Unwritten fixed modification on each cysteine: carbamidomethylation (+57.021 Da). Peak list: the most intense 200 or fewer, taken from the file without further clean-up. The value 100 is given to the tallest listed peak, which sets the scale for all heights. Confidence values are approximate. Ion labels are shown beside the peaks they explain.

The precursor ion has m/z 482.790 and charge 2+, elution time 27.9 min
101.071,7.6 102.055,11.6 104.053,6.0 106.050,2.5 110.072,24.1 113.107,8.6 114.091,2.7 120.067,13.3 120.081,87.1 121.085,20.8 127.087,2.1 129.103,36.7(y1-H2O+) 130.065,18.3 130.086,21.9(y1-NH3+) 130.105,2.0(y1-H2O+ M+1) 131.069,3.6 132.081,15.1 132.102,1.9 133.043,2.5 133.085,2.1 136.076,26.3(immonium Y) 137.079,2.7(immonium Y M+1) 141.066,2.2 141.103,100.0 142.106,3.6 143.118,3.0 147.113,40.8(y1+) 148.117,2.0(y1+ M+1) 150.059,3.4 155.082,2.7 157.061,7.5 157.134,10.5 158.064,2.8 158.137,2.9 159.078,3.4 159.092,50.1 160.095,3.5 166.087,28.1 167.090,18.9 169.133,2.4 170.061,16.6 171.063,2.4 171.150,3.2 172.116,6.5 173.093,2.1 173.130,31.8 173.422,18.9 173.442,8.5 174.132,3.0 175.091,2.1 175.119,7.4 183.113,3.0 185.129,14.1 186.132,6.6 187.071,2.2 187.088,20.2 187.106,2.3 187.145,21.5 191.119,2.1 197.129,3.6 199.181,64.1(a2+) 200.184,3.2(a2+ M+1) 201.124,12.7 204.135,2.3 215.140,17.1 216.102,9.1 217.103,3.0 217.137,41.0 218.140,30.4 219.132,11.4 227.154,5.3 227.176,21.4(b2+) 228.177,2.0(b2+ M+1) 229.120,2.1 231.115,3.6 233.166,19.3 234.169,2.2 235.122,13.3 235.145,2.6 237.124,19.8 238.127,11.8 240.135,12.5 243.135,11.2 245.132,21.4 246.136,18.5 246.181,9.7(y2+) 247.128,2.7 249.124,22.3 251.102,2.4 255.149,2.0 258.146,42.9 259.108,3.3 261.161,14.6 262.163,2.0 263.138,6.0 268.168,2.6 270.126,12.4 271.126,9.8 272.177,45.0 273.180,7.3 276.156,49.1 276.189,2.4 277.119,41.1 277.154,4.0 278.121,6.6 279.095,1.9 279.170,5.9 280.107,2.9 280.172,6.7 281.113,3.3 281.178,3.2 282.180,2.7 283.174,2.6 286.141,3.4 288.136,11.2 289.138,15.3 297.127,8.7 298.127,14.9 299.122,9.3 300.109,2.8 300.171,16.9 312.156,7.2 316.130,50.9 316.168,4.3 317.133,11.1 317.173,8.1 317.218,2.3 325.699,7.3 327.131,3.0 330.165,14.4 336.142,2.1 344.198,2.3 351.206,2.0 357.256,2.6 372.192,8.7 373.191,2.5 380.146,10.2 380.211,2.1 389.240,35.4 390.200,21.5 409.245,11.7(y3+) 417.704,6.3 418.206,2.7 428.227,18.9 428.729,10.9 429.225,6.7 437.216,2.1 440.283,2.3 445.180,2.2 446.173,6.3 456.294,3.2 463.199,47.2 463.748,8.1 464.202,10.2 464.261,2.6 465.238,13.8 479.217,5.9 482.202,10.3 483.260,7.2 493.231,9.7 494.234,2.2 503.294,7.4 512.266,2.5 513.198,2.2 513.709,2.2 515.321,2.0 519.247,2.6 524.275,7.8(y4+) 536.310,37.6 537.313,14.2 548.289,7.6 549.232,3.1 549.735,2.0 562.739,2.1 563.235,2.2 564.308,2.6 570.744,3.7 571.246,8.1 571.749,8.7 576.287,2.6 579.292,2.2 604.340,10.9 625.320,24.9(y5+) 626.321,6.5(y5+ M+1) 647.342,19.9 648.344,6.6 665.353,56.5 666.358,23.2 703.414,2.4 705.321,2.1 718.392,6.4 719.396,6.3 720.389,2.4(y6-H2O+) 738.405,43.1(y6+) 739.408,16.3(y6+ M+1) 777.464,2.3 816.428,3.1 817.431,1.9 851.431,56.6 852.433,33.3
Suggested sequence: LLLTDYVK
Posterior probability: 90%
Competing matches: none in contention
Formula: C46H77N9O13; Calculated mass: 963.5641 Da; Intensity explained: 14%; Backbone bonds with an ion: 6 of 7; Order not shown by the fragments: none

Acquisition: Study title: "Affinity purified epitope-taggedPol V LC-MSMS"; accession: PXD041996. The sample was prepared from Arabidopsis thaliana. Anti-FLAG affinity purification of Pol V from T87 cells, anion exchange, filter-aided urea/IAA processing, trypsin digestion; C18 nanoLC 60 min gradient, Q Exactive data-dependent top 10 HCD. Sample conditions: strain: T87 cell line; material: cultured cells; genotype: stably expressing 3xFLAG-10xHis-NRPE1 and GFP; extract: anti-FLAG affinity purified Pol V complex; medium: JPL3 medium. For digestion, trypsin was used. Peptides were fragmented with HCD and the spectra were recorded on Q Exactive.